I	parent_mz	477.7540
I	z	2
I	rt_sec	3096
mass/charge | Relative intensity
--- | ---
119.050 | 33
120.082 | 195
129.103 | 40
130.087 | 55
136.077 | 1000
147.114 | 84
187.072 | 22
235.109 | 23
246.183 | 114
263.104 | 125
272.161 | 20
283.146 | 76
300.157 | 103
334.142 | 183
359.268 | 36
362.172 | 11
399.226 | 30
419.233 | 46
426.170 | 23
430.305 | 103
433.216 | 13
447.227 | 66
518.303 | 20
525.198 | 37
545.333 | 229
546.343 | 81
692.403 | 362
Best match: (+42.01)-GYFDALVK
Est. probability: 0.99
Not ruled out: none
Bond coverage: 6 of 7
Taxon: Homo sapiens
Assigned peaks:
ion	m/z
y1	147.114
y2	246.183
y3	359.268
y4	430.305
y5	545.333
y6	692.403
b2	263.104
b4	525.198
y1-H2O	129.103
y1-NH3	130.087
y7-H2O++	419.233
a2	235.109
DA internal	187.072
DAL internal	300.157
FDA internal	334.142
DALV internal	399.226
YFD internal	426.170
FDAL internal	447.227
immonium F	120.082
immonium Y	136.077

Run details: The analysed material came from Homo sapiens. The protein sample was treated with trypsin for digestion. Which fragmentation method? HCD.